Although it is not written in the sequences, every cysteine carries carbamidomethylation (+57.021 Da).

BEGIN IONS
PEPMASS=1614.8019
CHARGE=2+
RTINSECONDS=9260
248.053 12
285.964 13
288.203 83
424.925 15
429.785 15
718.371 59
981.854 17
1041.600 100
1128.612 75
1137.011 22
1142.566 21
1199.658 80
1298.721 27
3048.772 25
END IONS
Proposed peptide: IYEGSDATVQLQGFYEEVASPLLSEVDLR
How sure: 60%
Other possibilities: none close
Precursor neutral mass: 3227.589 Da
Marked peaks: 1041.600 = y9+, 288.203 = y2+, 1199.658 = y11+, 1128.612 = y10+, 718.371 = y6+, 1298.721 = y12+

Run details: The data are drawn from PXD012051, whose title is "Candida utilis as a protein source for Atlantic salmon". In terms of species, the sample is from Salmo salar. Digestion was done with trypsin. The experiment used Q Exactive as its mass spectrometer.